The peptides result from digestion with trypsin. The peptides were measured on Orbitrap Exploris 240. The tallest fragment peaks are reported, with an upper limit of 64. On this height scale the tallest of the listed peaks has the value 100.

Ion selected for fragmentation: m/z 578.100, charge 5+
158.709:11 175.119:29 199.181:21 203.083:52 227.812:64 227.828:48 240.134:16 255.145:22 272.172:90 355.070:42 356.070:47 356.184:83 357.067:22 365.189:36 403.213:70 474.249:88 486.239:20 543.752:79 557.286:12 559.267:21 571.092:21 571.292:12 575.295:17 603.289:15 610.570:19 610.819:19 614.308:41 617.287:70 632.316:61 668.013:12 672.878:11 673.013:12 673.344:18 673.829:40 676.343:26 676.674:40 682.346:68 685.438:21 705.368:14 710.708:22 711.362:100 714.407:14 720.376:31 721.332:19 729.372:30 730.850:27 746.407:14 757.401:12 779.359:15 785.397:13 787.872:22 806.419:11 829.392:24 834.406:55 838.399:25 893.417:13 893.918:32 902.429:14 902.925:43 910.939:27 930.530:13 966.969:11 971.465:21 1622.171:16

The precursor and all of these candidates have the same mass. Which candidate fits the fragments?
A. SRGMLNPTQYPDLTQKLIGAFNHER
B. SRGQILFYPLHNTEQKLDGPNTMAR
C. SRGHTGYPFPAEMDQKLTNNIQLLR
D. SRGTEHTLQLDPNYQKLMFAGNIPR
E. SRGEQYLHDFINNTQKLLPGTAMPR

Option E: SRGEQYLHDFINNTQKLLPGTAMPR. Matched b and y ions: 3 for A, 3 for B, 2 for C, 2 for D and 21 for E.

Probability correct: 99%
Marked peaks: y1 = 175.12, y2 = 272.17, y3 = 403.21, y4 = 474.25, y5 = 575.30, y6 = 632.32, y7 = 729.37, y7++ = 365.19, b6 = 721.33, b7 = 834.41, b8 = 971.47, b8++ = 486.24, b9++ = 543.75, b10++ = 617.29, b11++ = 673.83, b12++ = 730.85, b13++ = 787.87, b14++ = 838.40, b14+++ = 559.27, b15++ = 902.43, b17+++ = 682.35, y2-NH3 = 255.15, y5-H2O = 557.29, y6-H2O = 614.31, y7-H2O = 711.36, y7-H2O++ = 356.18, b13-NH3++ = 779.36, b14-H2O++ = 829.39, b15-H2O++ = 893.42, b15-NH3++ = 893.92, a7 = 806.42